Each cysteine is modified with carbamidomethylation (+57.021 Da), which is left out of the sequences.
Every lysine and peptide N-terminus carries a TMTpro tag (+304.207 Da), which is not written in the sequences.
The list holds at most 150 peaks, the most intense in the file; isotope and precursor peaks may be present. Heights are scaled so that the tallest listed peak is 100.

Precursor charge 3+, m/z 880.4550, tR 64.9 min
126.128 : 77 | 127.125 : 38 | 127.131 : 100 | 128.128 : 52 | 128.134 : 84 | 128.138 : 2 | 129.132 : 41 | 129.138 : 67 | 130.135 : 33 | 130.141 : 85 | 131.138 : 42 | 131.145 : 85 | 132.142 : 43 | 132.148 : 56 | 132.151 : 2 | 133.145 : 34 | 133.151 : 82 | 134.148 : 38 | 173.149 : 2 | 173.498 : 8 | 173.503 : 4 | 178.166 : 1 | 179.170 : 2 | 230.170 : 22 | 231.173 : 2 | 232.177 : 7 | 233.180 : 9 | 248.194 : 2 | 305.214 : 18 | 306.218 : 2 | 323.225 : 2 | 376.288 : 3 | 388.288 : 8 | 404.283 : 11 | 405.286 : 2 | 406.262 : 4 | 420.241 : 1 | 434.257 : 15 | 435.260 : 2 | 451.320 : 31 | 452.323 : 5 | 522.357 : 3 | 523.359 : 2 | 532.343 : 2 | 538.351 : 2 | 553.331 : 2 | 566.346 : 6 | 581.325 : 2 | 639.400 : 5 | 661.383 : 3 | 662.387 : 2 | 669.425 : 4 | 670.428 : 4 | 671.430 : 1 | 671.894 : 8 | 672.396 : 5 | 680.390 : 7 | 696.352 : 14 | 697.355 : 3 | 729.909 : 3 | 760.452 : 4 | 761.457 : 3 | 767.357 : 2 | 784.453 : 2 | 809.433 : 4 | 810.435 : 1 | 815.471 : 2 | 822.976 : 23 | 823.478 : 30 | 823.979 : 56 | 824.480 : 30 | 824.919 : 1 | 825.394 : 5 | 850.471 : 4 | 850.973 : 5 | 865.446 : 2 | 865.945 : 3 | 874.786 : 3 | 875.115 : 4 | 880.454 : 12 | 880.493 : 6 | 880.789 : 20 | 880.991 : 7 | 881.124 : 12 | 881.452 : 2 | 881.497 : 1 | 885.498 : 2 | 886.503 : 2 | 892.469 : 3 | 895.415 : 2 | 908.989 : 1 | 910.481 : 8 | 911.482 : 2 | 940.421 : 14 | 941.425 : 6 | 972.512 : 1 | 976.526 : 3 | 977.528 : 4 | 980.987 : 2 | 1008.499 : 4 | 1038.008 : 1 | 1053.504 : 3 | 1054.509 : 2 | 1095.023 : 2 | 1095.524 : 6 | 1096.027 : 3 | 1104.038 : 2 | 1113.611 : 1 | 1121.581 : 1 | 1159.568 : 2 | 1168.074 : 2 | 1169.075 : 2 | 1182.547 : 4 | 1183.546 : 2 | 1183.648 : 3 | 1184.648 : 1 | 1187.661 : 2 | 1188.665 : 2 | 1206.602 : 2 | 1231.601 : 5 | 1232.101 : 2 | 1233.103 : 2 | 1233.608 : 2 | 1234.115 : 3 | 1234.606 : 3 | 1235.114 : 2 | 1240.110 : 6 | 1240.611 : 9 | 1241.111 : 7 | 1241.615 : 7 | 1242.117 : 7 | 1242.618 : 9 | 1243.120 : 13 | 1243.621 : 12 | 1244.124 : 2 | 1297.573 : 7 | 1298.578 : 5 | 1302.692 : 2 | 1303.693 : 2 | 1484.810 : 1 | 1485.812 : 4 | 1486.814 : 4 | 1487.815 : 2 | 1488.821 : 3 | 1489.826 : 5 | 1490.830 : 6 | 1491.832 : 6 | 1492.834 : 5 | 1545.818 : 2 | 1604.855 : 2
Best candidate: EFDEDLEDKTENDK
Probability correct: 0.99
Modifications: only the fixed ones
Elemental formula: C95[13C]21H182N20[15N]6O42
Precursor error: +0.0 ppm
Backbone bonds with an ion: 13 of 13
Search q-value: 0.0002
Residues the ladder does not order: none
Fragment matches: 126.128 is tag reporter; 127.125 is tag reporter; 127.131 is tag reporter; 128.128 is tag reporter; 128.134 is tag reporter; 128.138 is tag reporter; 129.132 is tag reporter; 129.138 is tag reporter; 130.135 is tag reporter; 130.141 is tag reporter; 131.138 is tag reporter; 131.145 is tag reporter; 132.142 is tag reporter; 132.148 is tag reporter; 132.151 is tag reporter; 133.145 is tag reporter; 133.151 is tag reporter; 134.148 is tag reporter; 305.214 is whole tag; 306.218 is whole tag iso1; 406.262 is a1; 434.257 is b1; 435.260 is b1 iso1; 451.320 is y1; 452.323 is y1 iso1; 553.331 is a2; 566.346 is y2; 581.325 is b2; 671.894 is y6^2+; 672.396 is y6^2+ iso1; 680.390 is y3; 696.352 is b3; 697.355 is b3 iso1; 809.433 is y4; 810.435 is y4 iso1; 825.394 is b4; 850.471 is y9^2+; 850.973 is y9^2+ iso1; 865.446 is b9^2+; 865.945 is b9^2+ iso1; 874.786 is precursor-NH3^3+; 875.115 is precursor-NH3^3+ iso1; 880.454 is precursor^3+; 880.789 is precursor^3+ iso1; 881.124 is precursor^3+ iso2; 881.452 is precursor^3+ iso3; 892.469 is y5-H2O; 910.481 is y5; 911.482 is y5 iso1; 940.421 is b5; 941.425 is b5 iso1; 972.512 is y11^2+; 1053.504 is b6; 1054.509 is b6 iso1; 1095.023 is b13^2+; 1182.547 is b7; 1183.546 is b7 iso1; 1297.573 is b8; 1298.578 is b8 iso1

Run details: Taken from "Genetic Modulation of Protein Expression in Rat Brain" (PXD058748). The origin of the sample is Rattus norvegicus. Experimental condition: material: whole brain. Protease for the digest: trypsin. Instrument: Orbitrap Fusion (fragmentation by HCD).